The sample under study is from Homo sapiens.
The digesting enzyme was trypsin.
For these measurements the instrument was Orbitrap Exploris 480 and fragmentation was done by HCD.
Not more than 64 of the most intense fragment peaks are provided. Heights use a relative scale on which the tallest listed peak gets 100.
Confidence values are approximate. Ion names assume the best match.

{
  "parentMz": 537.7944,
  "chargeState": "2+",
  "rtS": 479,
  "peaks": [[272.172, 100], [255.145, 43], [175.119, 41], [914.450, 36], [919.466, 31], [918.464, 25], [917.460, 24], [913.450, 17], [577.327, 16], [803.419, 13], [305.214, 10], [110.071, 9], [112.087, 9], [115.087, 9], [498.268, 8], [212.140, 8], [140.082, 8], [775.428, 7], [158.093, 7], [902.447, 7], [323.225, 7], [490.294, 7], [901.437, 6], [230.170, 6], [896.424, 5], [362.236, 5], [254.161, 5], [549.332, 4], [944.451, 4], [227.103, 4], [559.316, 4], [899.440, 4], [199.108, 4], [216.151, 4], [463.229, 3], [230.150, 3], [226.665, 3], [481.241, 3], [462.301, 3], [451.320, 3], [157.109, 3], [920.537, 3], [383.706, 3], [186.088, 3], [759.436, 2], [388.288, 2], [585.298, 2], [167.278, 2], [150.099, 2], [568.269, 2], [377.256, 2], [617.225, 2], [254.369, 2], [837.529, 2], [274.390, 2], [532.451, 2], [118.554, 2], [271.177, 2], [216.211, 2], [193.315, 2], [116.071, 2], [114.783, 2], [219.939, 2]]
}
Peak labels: y1 = 175.119; y2 = 272.172; y4 = 498.268; y5 = 585.298; b1 = 362.236; b2 = 490.294; b3 = 577.327; b5 = 803.419; y1-H2O = 157.109; y1-NH3 = 158.093; y2-H2O = 254.161; y2-NH3 = 255.145; y4-NH3 = 481.241; y5-NH3 = 568.269; b3-H2O = 559.316; a2 = 462.301; a3 = 549.332; a5 = 775.428; internal-PE-CO = 199.108; internal-PE = 227.103; imm. R-NH3 = 112.087; intact tag = 305.214
Possible sequences:
- (+304.21)-GQSPEPR: probable
Modifications: a TMTpro tag on the N-terminus | Chemical formula: C39[13C]7H76N12[15N]2O15 | Precursor error: -4.4 ppm | Matched intensity: 53% | Bonds covered: 5 of 6 | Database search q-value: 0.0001